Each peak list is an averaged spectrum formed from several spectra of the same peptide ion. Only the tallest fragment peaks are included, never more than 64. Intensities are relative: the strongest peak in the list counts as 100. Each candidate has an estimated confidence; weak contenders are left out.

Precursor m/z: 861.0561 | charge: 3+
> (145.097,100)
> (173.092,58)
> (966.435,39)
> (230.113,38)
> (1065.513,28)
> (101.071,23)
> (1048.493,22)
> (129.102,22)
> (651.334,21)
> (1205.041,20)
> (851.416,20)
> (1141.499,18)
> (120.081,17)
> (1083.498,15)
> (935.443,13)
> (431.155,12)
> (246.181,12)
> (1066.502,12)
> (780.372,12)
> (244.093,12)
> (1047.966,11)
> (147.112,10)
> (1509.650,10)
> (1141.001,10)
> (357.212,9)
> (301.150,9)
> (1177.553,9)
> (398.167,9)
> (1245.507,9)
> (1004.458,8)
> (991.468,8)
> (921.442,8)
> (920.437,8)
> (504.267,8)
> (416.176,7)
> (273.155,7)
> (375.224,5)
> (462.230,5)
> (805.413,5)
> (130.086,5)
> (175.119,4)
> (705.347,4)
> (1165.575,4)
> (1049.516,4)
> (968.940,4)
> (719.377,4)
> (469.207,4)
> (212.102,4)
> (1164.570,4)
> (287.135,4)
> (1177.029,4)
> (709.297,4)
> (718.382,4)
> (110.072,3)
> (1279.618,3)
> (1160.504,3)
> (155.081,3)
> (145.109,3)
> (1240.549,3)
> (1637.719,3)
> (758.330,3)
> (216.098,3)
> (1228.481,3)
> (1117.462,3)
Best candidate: TAGADASANNAKDDDVVDAEFEEVK
Estimated probability: 0.99
Formula: C106H165N29O46
Matched intensity: 80%
Backbone bonds with an ion: 21 of 24
Source protein: Chaperone protein DnaK (dnaK, P0A6Y8)
Location: 611-635
Order taken from the database: N9-A11
Fragment ions: {"y1+": 147.112, "y2+": 246.181, "y3+": 375.224, "y4+": 504.267, "y5+": 651.334, "y6+": 780.372, "y7+": 851.416, "y8+": 966.435, "y9+": 1065.513, "y10+": 1164.570, "y11+": 1279.618, "y13+": 1509.650, "y14+": 1637.719, "y17++": 968.940, "y18++": 1004.458, "y19++": 1047.966, "y20++": 1083.498, "y21++": 1141.001, "y23++": 1205.041, "y24++": 1240.549, "b2+": 173.092, "b3+": 230.113, "b4+": 301.150, "b5+": 416.176, "b15++": 709.297, "y1-H2O+": 129.102, "y1-NH3+": 130.086, "y3-H2O+": 357.212, "y9-NH3+": 1048.493, "b2-H2O+": 155.081, "b3-H2O+": 212.102, "b5-H2O+": 398.167, "b6-H2O+": 469.207, "a2+": 145.097, "a4+": 273.155, "GAD internal": 244.093, "immonium F": 120.081, "y9+ isotope": 1066.502, "y21++ isotope": 1141.499, "y10+ isotope": 1165.575}

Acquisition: The biological material was derived from Escherichia coli. The spectra were recorded with HCD fragmentation.